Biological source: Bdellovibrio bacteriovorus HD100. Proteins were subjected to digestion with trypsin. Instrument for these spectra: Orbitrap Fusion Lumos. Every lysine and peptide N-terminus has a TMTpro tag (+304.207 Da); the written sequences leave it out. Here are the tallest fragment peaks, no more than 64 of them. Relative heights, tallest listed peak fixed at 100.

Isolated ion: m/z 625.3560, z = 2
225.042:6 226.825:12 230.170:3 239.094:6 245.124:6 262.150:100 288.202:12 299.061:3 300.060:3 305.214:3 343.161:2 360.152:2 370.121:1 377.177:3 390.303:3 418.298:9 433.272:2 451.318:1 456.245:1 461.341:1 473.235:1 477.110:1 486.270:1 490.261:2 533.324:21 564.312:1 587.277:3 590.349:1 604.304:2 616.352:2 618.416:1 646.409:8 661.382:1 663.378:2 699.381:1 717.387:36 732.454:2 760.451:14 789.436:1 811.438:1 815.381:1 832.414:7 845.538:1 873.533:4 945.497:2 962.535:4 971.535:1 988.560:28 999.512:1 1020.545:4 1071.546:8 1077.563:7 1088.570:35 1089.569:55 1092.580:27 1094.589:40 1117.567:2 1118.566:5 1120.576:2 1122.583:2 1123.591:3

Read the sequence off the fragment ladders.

Given a precursor m/z of 625.3560 and a charge of 2+, the neutral mass equals 1248.697 Da.

From a start of water plus a proton (19.018), the y ions read from the C-terminal end:
y2 262.150: +243.132 = a gap that could be R + S
y3 377.177: +115.027 = D
y4 490.261: +113.084 = L/I
y5 604.304: +114.043 = N
y6 717.387: +113.083 = L/I
y7 832.414: +115.027 = D
Going from the last y ion to the whole peptide (MH+): 417.29 = L/I with the terminal +304.21

b-ion ladder, read starting at the N-terminus, from a single proton (1.007):
b1 418.298: +417.291 = L/I with the terminal +304.21
b2 533.324: +115.026 = D
b3 646.409: +113.085 = L/I
b4 760.451: +114.042 = N
b5 873.533: +113.082 = L/I
b6 988.560: +115.027 = D
From the end of the b ladder to the whole peptide (MH+, less water): 243.13 = a gap that could be R + S

Sequence with mass gaps: LDLNLD[243.132 Da]. Mass does not tell L from I, so L stands for either.

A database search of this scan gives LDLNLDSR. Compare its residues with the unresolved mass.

SR accounts for the 243.132 gap (calc. 243.133).
Peptide mass: 1248.700 Da (calculated).

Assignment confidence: firm, 99%
Fragment ions: 245.124 -> y(2)-NH3 | 262.150 -> y(2) | 305.214 -> cleaved tag | 343.161 -> int. DLN | 360.152 -> y(3)-NH3 | 377.177 -> y(3) | 390.303 -> a(1) | 418.298 -> b(1) | 456.245 -> int. DLNL | 473.235 -> y(4)-NH3 | 490.261 -> y(4) | 533.324 -> b(2) | 587.277 -> y(5)-NH3 | 604.304 -> y(5) | 616.352 -> precursor-H2O(2+) | 618.416 -> a(3) | 646.409 -> b(3) | 699.381 -> y(6)-H2O | 717.387 -> y(6) | 732.454 -> a(4) | 760.451 -> b(4) | 815.381 -> y(7)-NH3 | 832.414 -> y(7) | 845.538 -> a(5) | 873.533 -> b(5) | 971.535 -> b(6)-NH3 | 988.560 -> b(6)
Probably mixed in: DIGAQYIIIGHSER (3+), giving 590.349 -> b(3) | 661.382 -> b(4) | 789.436 -> b(5) | 811.438 -> y(7)